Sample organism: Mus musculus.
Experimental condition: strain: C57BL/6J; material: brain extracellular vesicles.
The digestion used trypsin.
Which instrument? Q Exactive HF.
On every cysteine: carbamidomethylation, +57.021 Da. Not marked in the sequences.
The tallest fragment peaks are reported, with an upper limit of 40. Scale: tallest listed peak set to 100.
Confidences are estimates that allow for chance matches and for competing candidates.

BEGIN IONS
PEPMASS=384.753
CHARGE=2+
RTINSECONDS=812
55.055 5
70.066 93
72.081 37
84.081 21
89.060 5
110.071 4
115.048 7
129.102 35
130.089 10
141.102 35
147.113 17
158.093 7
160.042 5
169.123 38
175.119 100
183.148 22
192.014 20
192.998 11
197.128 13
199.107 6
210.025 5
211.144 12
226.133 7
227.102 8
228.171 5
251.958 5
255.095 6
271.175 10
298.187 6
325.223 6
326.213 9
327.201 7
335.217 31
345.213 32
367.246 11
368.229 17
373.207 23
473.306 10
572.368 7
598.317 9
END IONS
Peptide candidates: {"VPVKPTK": "99%"}
Modifications: none; Chemical formula: C36H65N9O9; Calculated mass: 767.4905 Da; Protein: Unconventional myosin-Va (Myo5a, Q99104); Residues: 615-621; Order not fixed by the main ion series: P5-T6
Fragment ions:
mz,ion
70.066,imm. P
72.081,imm. V
129.102,y1-H2O
345.213,y3
335.217,y6++
84.081,imm. K-NH3
147.113,y1
197.128,b2
130.089,y1-NH3
473.306,y4
326.213,y6-H2O++
327.201,y3-H2O
572.368,y5
325.223,PVK internal